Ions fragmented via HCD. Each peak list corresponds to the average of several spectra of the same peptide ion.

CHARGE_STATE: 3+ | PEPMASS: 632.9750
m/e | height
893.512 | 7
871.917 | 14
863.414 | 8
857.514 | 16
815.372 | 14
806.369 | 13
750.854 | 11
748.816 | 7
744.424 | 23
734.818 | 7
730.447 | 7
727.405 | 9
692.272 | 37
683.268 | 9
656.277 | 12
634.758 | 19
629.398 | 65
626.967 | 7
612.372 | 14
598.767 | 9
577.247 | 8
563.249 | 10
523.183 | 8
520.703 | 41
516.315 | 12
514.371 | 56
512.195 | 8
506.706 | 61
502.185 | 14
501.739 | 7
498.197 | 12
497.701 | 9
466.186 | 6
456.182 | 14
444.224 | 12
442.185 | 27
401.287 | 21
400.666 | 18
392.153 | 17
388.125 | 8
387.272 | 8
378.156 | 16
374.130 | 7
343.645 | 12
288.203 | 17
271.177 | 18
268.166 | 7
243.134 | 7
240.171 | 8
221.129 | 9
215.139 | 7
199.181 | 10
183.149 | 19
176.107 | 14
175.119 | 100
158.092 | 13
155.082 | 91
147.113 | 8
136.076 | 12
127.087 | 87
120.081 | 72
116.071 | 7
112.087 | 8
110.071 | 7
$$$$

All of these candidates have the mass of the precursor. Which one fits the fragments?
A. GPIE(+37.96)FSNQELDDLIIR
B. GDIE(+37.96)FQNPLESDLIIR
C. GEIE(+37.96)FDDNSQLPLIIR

It's A: GPIE(+37.96)FSNQELDDLIIR. Series b and y, matched ions: 11 for A, 6 for B and 4 for C.

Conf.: very strong, 99%
Fragment matches: 175.12 -> y1 +R | 288.20 -> y2 +I | 401.29 -> y3 +I | 514.37 -> y4 +L | 629.40 -> y5 +D | 744.42 -> y6 +D | 857.51 -> y7 +L | 815.37 -> y13(2+) | 871.92 -> y14(2+) +I | 155.08 -> b2 +GP | 268.17 -> b3 +I | 158.09 -> y1-NH3 | 271.18 -> y2-NH3 | 612.37 -> y5-NH3 | 727.41 -> y6-NH3 | 806.37 -> y13-H2O(2+) | 863.41 -> y14-NH3(2+) | 127.09 -> a2 | 240.17 -> a3 | 626.97 -> prec-H2O(3+) | 215.14 -> int. EL-CO | 243.13 -> int. EL | 112.09 -> immonium R-NH3 | 120.08 -> immonium F